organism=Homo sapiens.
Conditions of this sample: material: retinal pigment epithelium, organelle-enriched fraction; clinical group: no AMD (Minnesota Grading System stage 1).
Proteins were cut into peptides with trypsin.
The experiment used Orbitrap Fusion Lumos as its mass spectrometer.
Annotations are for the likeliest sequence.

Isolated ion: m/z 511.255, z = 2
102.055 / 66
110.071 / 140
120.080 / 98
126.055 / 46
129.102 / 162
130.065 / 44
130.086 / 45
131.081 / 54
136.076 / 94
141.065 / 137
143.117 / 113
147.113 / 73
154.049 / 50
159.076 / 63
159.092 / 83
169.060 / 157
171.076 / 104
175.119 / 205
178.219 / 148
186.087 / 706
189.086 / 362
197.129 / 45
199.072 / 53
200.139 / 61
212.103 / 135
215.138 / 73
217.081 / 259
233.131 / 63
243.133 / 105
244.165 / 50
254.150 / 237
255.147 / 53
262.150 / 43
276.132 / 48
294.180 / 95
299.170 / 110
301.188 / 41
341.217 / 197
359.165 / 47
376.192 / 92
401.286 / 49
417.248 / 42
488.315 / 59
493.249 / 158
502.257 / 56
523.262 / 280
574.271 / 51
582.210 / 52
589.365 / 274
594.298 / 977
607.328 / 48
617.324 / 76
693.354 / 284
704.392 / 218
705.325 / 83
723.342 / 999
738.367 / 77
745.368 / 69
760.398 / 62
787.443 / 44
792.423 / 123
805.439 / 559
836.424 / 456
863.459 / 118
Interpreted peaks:
175.119	y1
262.150	y2
376.192	y3
523.262	y4
594.298	y5
723.342	y6
836.424	y7
186.087	b2
299.170	b3
359.165	y3-NH3
705.325	y6-H2O
169.060	b2-NH3
215.138	internal-IE-CO
243.133	internal-IE
102.055	imm. E
120.080	imm. F
Proposed sequence: ANIEAFNSR
Chance of being right: 0.99
Not ruled out: none
Modified residues: none; Formula: C43H68N14O15; Calculated mass: 1020.4989 Da; Matched intensity: 45%; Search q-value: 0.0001; Species: Homo sapiens; Order taken from the database: A1-N2